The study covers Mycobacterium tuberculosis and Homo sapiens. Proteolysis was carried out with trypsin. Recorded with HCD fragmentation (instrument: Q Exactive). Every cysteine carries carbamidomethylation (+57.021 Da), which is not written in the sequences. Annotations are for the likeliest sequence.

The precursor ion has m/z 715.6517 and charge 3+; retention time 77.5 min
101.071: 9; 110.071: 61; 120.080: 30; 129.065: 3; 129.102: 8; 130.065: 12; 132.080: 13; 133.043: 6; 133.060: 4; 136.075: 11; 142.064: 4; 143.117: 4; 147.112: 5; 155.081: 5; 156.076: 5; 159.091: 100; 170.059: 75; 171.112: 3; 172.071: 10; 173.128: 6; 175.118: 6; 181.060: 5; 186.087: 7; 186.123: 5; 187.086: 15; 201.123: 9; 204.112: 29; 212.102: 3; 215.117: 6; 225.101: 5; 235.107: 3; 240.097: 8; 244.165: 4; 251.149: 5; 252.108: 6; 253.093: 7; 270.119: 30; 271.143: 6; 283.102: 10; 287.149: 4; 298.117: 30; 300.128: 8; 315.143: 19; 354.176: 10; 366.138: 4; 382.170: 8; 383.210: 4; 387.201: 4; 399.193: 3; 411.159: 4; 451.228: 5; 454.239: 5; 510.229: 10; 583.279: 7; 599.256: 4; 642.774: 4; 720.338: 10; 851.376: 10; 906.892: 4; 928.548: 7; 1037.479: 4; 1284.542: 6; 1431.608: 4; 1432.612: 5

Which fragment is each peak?
m/z 101.071: imm. Q
m/z 110.071: imm. H
m/z 120.080: imm. F
m/z 133.043: imm. C(cam)
m/z 133.060: y_1
m/z 159.091: imm. W
m/z 172.071: internal-GN
m/z 235.107: internal-FS
m/z 251.149: internal-LH
m/z 252.108: y_2-H2O
m/z 253.093: y_2-NH3
m/z 270.119: y_2
m/z 287.149: a_2
m/z 298.117: b_2-NH3
m/z 315.143: b_2
m/z 451.228: internal-HEAL
m/z 454.239: y_4
m/z 583.279: y_5
m/z 599.256: y_10 2+
m/z 642.774: y_11 2+
m/z 720.338: y_6
m/z 851.376: y_7
m/z 906.892: y_16-H2O 2+
m/z 1037.479: y_9
m/z 1284.542: y_11
m/z 1431.608: y_12
m/z 1432.612: y_12 13C

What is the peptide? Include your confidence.
WQEGNVFSCSVMHEALHN
Assignment confidence: 90%

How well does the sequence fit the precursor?
A theoretical m/z of 715.6474 puts the error at +6.0 ppm.

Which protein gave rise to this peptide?
Immunoglobulin heavy constant gamma 4 (IGHG4, P01861, Homo sapiens), residues 297 to 314.

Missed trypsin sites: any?
No.